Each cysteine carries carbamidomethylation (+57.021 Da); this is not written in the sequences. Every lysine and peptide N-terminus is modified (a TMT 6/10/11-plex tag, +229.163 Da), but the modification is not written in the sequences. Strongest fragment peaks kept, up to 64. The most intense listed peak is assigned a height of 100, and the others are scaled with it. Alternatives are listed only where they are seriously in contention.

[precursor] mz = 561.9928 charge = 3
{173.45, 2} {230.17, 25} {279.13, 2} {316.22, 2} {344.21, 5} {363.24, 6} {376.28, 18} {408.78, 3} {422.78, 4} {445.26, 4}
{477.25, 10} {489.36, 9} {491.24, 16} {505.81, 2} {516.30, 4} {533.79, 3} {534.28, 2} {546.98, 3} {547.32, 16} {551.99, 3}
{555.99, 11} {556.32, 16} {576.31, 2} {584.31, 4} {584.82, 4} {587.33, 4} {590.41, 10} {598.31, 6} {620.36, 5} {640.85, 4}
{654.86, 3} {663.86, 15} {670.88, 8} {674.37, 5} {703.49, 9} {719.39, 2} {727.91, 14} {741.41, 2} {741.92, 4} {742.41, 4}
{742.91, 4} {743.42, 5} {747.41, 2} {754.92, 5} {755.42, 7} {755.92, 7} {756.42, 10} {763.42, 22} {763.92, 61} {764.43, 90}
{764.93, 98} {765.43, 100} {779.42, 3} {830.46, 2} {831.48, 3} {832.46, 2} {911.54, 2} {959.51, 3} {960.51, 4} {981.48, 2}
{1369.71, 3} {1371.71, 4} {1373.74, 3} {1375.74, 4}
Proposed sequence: NTAASVGEITLK, carrying a sodium ion in place of a proton (+21.982 Da) at an undetermined site, fairly high, 90%
Ion assignments: y1 376.28, y2 489.36, y3 590.41, y4 703.49, y6 911.54, y7++ 505.81, y10++ 620.36, y11++ 670.88, b1 344.21, b2 445.26, b3 516.30, b4 587.33, b5 674.37, b7 830.46, b8 981.48, b6-H2O 755.42, a1 316.22, parent-H2O+++ 555.99, parent-NH3+++ 556.32, intact tag 230.17

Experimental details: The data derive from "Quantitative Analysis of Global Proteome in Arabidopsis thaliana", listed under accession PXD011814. The sample was obtained from Arabidopsis thaliana. Conditions of this sample: material: seedling. Proteins were cut into peptides with trypsin. Fragment spectra were generated by HCD and measured on Q Exactive.